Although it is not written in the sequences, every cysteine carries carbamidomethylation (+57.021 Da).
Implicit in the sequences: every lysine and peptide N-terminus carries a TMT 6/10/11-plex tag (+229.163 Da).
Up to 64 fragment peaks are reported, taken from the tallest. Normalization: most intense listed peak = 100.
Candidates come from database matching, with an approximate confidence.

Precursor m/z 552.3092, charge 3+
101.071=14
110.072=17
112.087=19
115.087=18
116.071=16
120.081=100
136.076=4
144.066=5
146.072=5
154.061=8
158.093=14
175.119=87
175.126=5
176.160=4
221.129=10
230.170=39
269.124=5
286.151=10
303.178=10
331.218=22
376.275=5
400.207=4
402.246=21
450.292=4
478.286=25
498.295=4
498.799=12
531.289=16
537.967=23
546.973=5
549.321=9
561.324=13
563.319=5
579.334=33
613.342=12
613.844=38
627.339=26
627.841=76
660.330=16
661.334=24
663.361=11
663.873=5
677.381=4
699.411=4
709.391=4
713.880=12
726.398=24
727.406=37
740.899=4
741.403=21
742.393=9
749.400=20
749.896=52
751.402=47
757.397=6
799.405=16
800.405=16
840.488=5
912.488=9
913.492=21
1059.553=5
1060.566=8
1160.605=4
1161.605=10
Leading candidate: TFTFLREEVQR - 0.99
Modifications: only the fixed ones | Elemental formula: C72[13C]4H120N19[15N]O21 | Error: +1.0 ppm | Explained intensity: 49% | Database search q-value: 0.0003 | From protein: V-type proton ATPase subunit a (Tcirg1, A0A8I5ZND3) | Protein positions: 67-77 | Measured neutral mass: 1653.906 Da
Peak identities: 175.119 = y1 +R, 303.178 = y2 +Q, 402.246 = y3 +V, 531.289 = y4 +E, 660.330 = y5 +E, 331.218 = b1 +T, 478.286 = b2 +F, 579.334 = b3 +T, 726.398 = b4 +F, 498.295 = b6(2+) +LR, 627.339 = b8(2+) +EE, 740.899 = b10(2+) +VQ, 158.093 = y1-NH3, 286.151 = y2-NH3, 799.405 = y6-NH3, 400.207 = y6-NH3(2+), 912.488 = y7-NH3, 1059.553 = y8-NH3, 1160.605 = y9-NH3, 561.324 = b3-H2O, 450.292 = a2, 101.071 = immonium Q, 112.087 = immonium R-NH3, 120.081 = immonium F, 230.170 = tag ion, 800.405 = y6-NH3+i

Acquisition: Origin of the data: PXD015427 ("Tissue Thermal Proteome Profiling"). Species: Rattus norvegicus. The enzyme used for digestion was trypsin. The peptide ions were fragmented by HCD; the mass spectrometer was Q Exactive.